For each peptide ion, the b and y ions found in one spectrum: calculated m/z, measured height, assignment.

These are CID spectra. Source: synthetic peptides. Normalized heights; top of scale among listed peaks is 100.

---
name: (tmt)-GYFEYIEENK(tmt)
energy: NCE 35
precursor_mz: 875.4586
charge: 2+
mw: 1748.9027
peaks:
  287.192: 8  # b_1
  376.276: 58  # y_1
  431.248: 2  # y_5++
  450.255: 26  # b_2
  490.319: 60  # y_2
  577.301: 4  # y_7++
  597.323: 27  # b_3
  619.361: 47  # y_3
  650.835: 2  # y_8++
  726.366: 100  # b_4
  732.366: 6  # y_9++
  748.404: 85  # y_4
  861.488: 67  # y_5
  889.429: 50  # b_5
  1002.513: 55  # b_6
  1024.551: 68  # y_6
  1131.556: 61  # b_7
  1153.594: 32  # y_7
  1260.599: 52  # b_8
  1300.662: 31  # y_8
  1374.641: 33  # b_9
  1463.726: 11  # y_9

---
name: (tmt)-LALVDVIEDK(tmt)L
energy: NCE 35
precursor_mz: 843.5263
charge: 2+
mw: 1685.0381
peaks:
  343.254: 27  # b_1
  414.291: 29  # b_2
  473.295: 6  # y_6++
  489.360: 60  # y_2
  527.375: 38  # b_3
  530.808: 4  # y_7++
  580.342: 7  # y_8++
  604.387: 15  # y_3
  626.444: 32  # b_4
  636.884: 10  # y_9++
  672.403: 7  # y_10++
  733.429: 49  # y_4
  741.471: 96  # b_5
  777.979: 100  # b_10++
  846.513: 2  # y_5
  945.582: 56  # y_6
  953.623: 31  # b_7
  1060.609: 40  # y_7
  1082.666: 11  # b_8
  1159.677: 31  # y_8
  1197.693: 44  # b_9
  1272.761: 19  # y_9
  1343.798: 25  # y_10

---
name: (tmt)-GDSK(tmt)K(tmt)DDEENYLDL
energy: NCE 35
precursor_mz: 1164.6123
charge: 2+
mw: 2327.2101
peaks:
  402.219: 4  # b_2
  717.414: 28  # b_7++
  781.935: 4  # b_8++
  846.509: 8  # b_4
  895.404: 1  # y_7
  903.478: 8  # b_10++
  964.007: 14  # y_12++
  985.010: 18  # b_11++
  1021.520: 2  # y_13++
  1041.552: 19  # b_12++
  1099.065: 100  # b_13++
  1318.793: 7  # b_6
  1433.820: 7  # b_7
  1927.006: 3  # y_12

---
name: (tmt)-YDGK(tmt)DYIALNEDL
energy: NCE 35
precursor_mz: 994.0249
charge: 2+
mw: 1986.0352
peaks:
  393.234: 2  # b_1
  508.260: 20  # b_2
  600.819: 10  # b_6++
  657.361: 16  # b_7++
  674.336: 1  # y_6
  692.879: 34  # b_8++
  749.421: 25  # b_9++
  797.912: 2  # y_12++
  806.443: 31  # b_10++
  870.964: 22  # b_11++
  922.540: 2  # b_4
  928.478: 100  # b_12++
  950.483: 4  # y_8
  1037.567: 26  # b_5
  1200.630: 4  # b_6
  1313.714: 9  # b_7
  1384.751: 5  # b_8
  1479.789: 14  # y_11
  1497.835: 3  # b_9
  1594.816: 1  # y_12

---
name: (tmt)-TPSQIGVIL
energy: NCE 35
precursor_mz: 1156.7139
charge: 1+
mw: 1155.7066
peaks:
  331.218: 2  # b_1
  515.303: 3  # b_3
  643.361: 26  # b_4
  756.445: 34  # b_5
  813.467: 29  # b_6
  826.503: 16  # y_8
  912.535: 94  # b_7
  1025.619: 100  # b_8